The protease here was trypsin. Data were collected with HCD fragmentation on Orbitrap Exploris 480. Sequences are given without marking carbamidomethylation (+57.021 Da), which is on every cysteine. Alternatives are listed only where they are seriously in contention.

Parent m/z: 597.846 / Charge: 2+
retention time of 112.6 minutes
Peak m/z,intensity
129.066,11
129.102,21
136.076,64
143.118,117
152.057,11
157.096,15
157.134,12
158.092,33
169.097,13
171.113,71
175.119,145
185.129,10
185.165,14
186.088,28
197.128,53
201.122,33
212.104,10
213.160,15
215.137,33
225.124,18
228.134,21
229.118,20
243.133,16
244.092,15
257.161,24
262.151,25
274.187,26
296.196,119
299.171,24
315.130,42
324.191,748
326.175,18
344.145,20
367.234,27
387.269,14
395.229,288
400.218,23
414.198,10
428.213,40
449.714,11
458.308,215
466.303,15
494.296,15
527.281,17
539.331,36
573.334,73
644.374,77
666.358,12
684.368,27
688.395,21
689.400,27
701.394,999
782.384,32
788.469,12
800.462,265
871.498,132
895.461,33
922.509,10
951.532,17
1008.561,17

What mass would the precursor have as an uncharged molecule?
Evaluating 2 × (m/z − 1.00728) gives 1193.677 Da.

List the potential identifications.
(-17.03)-QIVAVGADALVR (prob. 0.99)

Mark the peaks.
175.119	y1
274.187	y2
387.269	y3
458.308	y4
573.334	y5
644.374	y6
701.394	y7
800.462	y8
871.498	y9
225.124	b2
324.191	b3
395.229	b4
494.296	b5
158.092	y1-NH3
257.161	y2-NH3
684.368	y7-NH3
197.128	a2
296.196	a3
367.234	a4
466.303	a5
129.066	internal GA
129.102	internal VG-CO
143.118	internal VA-CO
157.096	internal VG
157.134	internal AL-CO
171.113	internal VA
185.129	internal AL
185.165	internal IV-CO
213.160	internal IV
228.134	internal AVG
244.092	internal GAD
299.171	internal AVGA
315.130	internal GADA

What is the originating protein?
Peptidase required for the maturation and secretion of the antibiotic peptide MccB17 (pmbA, Q1LK79), residues 426 to 437.

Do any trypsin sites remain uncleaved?
None present.